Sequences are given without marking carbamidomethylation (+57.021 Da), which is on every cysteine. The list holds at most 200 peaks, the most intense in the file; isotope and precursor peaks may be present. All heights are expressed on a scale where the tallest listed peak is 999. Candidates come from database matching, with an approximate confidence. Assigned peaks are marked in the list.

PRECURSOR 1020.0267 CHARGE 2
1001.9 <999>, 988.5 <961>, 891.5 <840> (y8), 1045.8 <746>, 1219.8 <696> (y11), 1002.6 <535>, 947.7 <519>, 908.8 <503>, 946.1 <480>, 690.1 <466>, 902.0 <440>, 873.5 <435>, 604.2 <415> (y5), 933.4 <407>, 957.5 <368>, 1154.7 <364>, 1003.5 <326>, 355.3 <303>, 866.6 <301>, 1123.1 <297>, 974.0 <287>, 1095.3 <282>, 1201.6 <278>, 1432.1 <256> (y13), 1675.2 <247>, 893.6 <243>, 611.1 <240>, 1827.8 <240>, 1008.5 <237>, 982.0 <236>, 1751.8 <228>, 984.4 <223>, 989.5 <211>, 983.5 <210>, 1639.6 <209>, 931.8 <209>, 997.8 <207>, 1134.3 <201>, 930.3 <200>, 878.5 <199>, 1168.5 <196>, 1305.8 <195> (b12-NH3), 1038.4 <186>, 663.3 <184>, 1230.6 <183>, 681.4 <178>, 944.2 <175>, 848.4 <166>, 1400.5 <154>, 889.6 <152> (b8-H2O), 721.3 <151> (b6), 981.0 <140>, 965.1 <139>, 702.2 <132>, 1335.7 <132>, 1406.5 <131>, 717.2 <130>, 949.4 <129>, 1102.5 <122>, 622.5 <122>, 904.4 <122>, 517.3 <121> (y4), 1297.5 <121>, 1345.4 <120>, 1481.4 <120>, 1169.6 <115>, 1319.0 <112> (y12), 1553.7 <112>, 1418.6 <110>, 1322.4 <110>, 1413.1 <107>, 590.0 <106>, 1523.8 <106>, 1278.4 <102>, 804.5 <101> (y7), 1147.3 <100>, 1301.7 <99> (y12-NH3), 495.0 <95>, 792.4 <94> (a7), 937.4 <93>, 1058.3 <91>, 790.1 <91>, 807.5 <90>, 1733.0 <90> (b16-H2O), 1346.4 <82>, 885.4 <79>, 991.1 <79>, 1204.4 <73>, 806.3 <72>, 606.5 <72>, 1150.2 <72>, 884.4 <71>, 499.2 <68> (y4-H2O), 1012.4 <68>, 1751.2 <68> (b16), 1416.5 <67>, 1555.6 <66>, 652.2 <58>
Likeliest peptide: ELMAYLVSLQSSLSDINR
Probability: 99%
Modified residues: none; Molecular formula: C88H147N23O30S; Monoisotopic mass: 2038.0405 Da; Precursor error: -0.8 ppm; Explained intensity: 16%; Bond coverage: 8 of 17; From protein: phosphoglucomutase (alpha-D-glucose-1,6-bisphosphate-dependent) (KP509_27G009600, A0A8T2RF79); Location: 458-475

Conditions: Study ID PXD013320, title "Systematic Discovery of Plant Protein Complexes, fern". The origin of the sample is Ceratopteris richardii. Experimental condition: run type: fraction series; material: frond extract; extract: native extract, size exclusion chromatography. Digestion was done with trypsin. Spectrometer: Orbitrap Fusion. Fragments were measured at unit resolution, so match them within 0.5 m/z.